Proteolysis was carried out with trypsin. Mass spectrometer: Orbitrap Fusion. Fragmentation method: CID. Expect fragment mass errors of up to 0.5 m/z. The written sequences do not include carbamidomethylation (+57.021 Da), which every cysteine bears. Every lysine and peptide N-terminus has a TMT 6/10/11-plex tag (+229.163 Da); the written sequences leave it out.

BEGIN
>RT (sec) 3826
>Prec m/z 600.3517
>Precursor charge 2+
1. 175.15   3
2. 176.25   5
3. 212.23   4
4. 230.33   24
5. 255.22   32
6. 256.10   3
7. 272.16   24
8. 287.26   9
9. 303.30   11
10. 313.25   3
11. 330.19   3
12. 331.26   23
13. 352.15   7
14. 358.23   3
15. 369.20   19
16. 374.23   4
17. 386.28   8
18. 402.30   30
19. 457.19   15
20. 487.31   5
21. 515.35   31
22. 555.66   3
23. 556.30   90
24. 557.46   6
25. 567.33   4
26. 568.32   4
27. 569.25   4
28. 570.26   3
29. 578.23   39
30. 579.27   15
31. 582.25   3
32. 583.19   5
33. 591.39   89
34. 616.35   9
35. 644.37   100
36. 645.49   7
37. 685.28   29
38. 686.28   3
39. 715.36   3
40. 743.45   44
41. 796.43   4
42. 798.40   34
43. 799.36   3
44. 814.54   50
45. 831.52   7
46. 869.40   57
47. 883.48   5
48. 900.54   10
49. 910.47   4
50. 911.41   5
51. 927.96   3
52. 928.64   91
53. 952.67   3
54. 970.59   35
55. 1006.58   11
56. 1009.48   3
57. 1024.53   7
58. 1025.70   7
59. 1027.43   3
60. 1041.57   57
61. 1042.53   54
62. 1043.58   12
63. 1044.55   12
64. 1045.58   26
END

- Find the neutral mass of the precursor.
  Mass (neutral) 1198.689 Da, computed as (m/z − 1.00728) × 2.

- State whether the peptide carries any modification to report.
  No, none to report.

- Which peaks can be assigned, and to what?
  y1 +R (175.15); y2 +P (272.16); y3 +N (386.28); y4 +A (457.19); y5 +V (556.30); y6 +E (685.28); y7 +L (798.40); y8 +A (869.40); b1 +T (331.26); b2 +A (402.30); b3 +L (515.35); b4 +E (644.37); b5 +V (743.45); b6 +A (814.54); b7 +N (928.64); b8 +P (1025.70); y3-NH3 (369.20); b6-H2O (796.43); b7-H2O (910.47); b7-NH3 (911.41); a1 (303.30); a2 (374.23); a3 (487.31); a4 (616.35); a7 (900.54); precursor-H2O²⁺ (591.39); y5 13C (557.46); b4 13C (645.49); y6 13C (686.28); y7 13C (799.36)

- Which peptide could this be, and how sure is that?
  * TALEVANPR (prob. 99%)

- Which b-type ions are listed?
  b1, b2, b3, b4, b5, b6, b7 and b8.

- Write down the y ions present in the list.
  y1, y2, y3, y4, y5, y6, y7 and y8.

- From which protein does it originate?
  Short chain dehydrogenase (PAPYR_5046, A0ABQ8UIF2), residues 225 to 233.